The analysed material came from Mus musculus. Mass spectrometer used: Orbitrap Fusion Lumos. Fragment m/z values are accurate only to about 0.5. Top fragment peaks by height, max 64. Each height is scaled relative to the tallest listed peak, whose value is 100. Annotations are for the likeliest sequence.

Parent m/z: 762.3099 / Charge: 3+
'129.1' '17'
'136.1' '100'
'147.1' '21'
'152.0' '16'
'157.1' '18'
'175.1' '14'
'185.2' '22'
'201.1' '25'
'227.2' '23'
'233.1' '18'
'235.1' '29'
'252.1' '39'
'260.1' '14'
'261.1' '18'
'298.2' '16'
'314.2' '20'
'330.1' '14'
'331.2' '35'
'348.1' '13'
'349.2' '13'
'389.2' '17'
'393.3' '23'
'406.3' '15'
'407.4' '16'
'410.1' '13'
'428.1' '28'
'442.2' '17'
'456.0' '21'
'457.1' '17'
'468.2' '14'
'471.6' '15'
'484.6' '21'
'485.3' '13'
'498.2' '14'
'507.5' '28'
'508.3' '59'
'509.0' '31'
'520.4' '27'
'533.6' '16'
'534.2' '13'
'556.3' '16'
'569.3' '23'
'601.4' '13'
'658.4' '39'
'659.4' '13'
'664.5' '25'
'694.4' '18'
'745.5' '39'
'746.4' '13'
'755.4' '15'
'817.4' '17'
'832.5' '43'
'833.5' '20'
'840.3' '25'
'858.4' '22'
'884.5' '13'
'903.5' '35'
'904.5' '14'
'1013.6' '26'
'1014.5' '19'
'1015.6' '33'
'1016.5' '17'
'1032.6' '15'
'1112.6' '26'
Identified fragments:
mz,ion
147.1,y1 +K
260.1,y2 +L
331.2,y3 +A
601.4,y7
658.4,y8 +G
745.5,y9 +S
832.5,y10 +S
903.5,y11 +A
1032.6,y12 +E
252.1,b2 +NH
349.2,b3 +P
175.1,b3(2+)
406.3,b4 +G
1013.6,b21(2+)
129.1,y1-H2O
1015.6,y12-NH3
235.1,b2-NH3
389.2,b4-NH3
858.4,b8-H3PO4
659.4,y8 iso1
746.4,y9 iso1
833.5,y10 iso1
904.5,y11 iso1
1016.5,y12-NH3 iso1
Best candidate: NHPGS(ph)DTS(ph)PEAEASSGGGGVALK
Confidence: 0.50
Lower-ranked matches: NHPGSDT(ph)S(ph)PEAEASSGGGGVALK (confidence 0.35); NHPGS(ph)DT(ph)SPEAEASSGGGGVALK (confidence 0.10)
The site of the modification is ambiguous.
From protein: Large neutral amino acids transporter small subunit 2 (Slc7a8, Q9QXW9)
Location: 14-36
Taxon: Mus musculus
Observed mass: 2283.908 Da